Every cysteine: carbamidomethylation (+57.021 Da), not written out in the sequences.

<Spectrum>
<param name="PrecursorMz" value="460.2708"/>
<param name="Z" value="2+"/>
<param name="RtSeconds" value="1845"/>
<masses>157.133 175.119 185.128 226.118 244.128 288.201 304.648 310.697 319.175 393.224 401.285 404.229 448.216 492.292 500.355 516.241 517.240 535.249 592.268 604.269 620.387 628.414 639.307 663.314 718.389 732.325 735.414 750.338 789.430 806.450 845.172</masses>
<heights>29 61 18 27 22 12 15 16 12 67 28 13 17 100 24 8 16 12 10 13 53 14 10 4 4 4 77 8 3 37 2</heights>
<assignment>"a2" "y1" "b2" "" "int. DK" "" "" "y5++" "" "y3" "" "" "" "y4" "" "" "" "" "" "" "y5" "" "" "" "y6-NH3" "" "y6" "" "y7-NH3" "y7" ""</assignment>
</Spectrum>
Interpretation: LADKVAFR (prob. 0.99)
PTMs: none
Theoretical neutral mass: 918.5287 Da
Precursor error: -1.8 ppm
Bond coverage: 6 of 7
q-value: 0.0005
Observed mass: 918.527 Da
Order taken from the database: A6-F7

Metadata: Organism(s): Salmo salar. Conditions of this sample: material: blood plasma. Cleaved with trypsin. The instrument in this experiment was Q Exactive.